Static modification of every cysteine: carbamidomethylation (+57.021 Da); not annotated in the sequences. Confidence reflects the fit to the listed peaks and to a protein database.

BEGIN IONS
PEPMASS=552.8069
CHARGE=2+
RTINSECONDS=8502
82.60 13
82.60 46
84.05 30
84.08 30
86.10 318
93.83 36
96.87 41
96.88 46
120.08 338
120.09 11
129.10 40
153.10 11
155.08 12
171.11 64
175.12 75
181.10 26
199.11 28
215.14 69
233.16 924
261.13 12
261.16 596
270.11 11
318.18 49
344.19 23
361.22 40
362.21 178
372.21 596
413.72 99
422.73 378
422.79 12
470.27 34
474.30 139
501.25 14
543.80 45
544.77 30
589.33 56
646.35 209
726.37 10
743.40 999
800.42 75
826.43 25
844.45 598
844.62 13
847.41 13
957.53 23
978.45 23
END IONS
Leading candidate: FITPGDLSVR (0.99)
Modified residues: none | Elemental formula: C50H81N13O15 | Intensity explained: 91% | Cleavages seen: 8 of 9 | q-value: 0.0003 | Stretches of unproven order: S8-V9
Assignments: 743.40 [y7] | 233.16 [a2] | 844.45 [y8] | 261.16 [b2] | 372.21 [y7(2+)] | 422.73 [y8(2+)] | 120.08 [immonium F] | 86.10 [immonium L/I] | 646.35 [y6] | 362.21 [b3] | 474.30 [y4] | 413.72 [y8-H2O(2+)] | 175.12 [y1] | 215.14 [int IT] | 171.11 [int TP-CO] | 589.33 [y5] | 543.80 [prec-H2O(2+)] | 361.22 [y3] | 470.27 [y9-H2O(2+)] | 199.11 [int TP] | 181.10 [int TP-H2O] | 826.43 [y8-H2O] | 344.19 [b3-H2O] | 957.53 [y9] | 155.08 [int PG] | 270.11 [int PGD]

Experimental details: Experimental condition: organism: Synechococcus; treatment: cyanophage infection. Enzyme: trypsin. Instrument = Q Exactive; fragmentation = HCD.